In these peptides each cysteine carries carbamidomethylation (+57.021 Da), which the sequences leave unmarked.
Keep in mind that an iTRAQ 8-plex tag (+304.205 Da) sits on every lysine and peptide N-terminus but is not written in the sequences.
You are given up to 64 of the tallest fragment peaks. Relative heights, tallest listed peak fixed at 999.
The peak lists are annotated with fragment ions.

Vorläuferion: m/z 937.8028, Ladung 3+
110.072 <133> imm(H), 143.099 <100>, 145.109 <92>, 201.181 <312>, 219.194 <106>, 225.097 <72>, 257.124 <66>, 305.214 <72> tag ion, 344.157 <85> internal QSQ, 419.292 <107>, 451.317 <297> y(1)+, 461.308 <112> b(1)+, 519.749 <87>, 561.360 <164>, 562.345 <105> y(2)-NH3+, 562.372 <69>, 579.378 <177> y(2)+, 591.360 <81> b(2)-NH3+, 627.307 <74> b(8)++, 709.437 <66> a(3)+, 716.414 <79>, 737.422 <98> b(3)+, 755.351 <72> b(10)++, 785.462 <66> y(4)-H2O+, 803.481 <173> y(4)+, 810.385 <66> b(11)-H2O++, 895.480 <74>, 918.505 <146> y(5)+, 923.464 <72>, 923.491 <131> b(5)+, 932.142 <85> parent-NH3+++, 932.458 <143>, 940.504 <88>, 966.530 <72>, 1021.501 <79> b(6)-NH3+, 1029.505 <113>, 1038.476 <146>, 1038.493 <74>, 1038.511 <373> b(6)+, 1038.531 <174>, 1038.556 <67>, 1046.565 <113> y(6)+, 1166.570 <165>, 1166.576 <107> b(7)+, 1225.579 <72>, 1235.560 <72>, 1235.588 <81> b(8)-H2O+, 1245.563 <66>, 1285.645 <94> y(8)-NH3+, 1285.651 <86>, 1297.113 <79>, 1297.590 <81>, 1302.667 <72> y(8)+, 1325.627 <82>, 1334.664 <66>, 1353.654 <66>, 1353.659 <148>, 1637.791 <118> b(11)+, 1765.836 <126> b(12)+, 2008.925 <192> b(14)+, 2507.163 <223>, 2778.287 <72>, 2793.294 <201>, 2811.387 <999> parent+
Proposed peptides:
1) RFEGEDQSQQQQQDSHQK (firm, 99%)
Elemental formula: C102[13C]14H183N37[15N]2O42 | Matched intensity: 54% | Bonds covered: 13 of 17 | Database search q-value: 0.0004 | Observed mass: 2810.387 Da

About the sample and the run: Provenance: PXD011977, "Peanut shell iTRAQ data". Species sampled: Arachis hypogaea. Sample details: run type: fraction series; material: shell; extract: high-pH reversed-phase peptide fraction; itraq channels: mixed treatment conditions. Digest: trypsin. For these measurements the instrument was TripleTOF 5600.